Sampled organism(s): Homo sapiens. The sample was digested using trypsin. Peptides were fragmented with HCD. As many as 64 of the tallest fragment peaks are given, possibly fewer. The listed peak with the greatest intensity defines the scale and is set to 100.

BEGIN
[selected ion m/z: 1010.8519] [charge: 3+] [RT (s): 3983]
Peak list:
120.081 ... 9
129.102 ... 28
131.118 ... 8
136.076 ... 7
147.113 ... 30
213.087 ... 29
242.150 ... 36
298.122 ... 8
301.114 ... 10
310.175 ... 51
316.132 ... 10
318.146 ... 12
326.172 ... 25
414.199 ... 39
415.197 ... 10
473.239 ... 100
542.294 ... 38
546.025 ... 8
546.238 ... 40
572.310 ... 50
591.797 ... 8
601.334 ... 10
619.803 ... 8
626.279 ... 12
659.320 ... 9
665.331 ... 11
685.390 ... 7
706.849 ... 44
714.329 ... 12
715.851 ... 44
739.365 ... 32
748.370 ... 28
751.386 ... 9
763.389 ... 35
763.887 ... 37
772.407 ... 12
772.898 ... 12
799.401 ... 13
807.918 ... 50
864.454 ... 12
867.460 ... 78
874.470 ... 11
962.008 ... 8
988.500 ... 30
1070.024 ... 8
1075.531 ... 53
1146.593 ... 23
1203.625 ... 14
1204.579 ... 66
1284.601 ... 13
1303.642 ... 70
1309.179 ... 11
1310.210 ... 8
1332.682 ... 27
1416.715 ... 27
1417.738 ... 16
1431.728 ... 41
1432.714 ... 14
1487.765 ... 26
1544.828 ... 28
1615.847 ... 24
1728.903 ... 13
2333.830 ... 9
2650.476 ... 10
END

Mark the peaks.
immonium F = 120.081 | y1-H2O = 129.102 | immonium Y = 136.076 | y1 = 147.113 | int DP = 213.087 | int LQ = 242.150 | int PMS-H2O = 298.122 | int QGD = 301.114 | y2 = 310.175 | int PMS = 316.132 | int PDL = 326.172 | int LQGD = 414.199 | y3 = 473.239 | b5 = 542.294 | y4 = 572.310 | b11²⁺ = 591.797 | b12²⁺ = 665.331 | y5 = 685.390 | b13-H2O²⁺ = 706.849 | b13²⁺ = 715.851 | b14-H2O²⁺ = 763.389 | b14-NH3²⁺ = 763.887 | b14²⁺ = 772.407 | b15-NH3²⁺ = 799.401 | b15²⁺ = 807.918 | b16²⁺ = 864.454 | b8 = 867.460 | y8 = 988.500 | y9 = 1075.531 | y10 = 1204.579 | y11 = 1303.642 | y12 = 1416.715 | y13 = 1487.765

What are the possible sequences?
KLQGDPDLPMSFTLAIVESDSTIVYYK
Reliability: 99%
Lower-ranked matches: -